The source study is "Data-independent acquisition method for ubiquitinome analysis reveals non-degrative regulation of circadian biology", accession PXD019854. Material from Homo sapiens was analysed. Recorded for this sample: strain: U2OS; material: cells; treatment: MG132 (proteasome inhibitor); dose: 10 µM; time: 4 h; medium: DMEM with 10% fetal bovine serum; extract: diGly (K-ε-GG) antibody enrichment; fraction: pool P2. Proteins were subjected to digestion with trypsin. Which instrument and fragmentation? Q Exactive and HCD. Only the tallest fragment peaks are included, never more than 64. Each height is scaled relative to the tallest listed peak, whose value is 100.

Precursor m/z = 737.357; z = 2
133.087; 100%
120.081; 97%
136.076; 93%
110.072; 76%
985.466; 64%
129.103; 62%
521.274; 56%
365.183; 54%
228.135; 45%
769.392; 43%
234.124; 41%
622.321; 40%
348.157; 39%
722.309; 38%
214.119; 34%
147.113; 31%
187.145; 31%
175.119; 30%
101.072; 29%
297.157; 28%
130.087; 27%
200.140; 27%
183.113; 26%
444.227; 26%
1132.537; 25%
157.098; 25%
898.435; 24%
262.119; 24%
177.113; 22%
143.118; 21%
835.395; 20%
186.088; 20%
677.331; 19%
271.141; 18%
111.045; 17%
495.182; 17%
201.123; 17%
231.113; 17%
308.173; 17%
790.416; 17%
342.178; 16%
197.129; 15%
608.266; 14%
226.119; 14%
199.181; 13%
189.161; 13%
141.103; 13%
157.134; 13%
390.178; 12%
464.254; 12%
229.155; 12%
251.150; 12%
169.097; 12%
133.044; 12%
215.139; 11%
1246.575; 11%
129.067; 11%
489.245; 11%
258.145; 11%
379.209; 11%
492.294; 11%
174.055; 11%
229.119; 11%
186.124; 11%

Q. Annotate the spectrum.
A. y1 +K (147.113), y2 +W(diox) (365.183), y3 +V (464.254), y4 +G (521.274), y5 +T (622.321), y6 +F (769.392), y7 +E (898.435), y8 +S (985.466), y9 +F (1132.537), y10 +N (1246.575), b2 +AG (129.067), b3 +V (228.135), b4 +N (342.178), b5 +F (489.245), y1-H2O (129.103), y1-NH3 (130.087), y2-NH3 (348.157), a2 (101.072), a3 (200.140), int TGV (258.145), int GVN (271.141), imm F (120.081)

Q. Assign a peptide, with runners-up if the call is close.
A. AGVNFSEFTGVW(diox)K, 0.90

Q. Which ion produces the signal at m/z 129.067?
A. The signal at m/z 129.067 corresponds to b2, namely the first 2 residues (AG), charge 1+.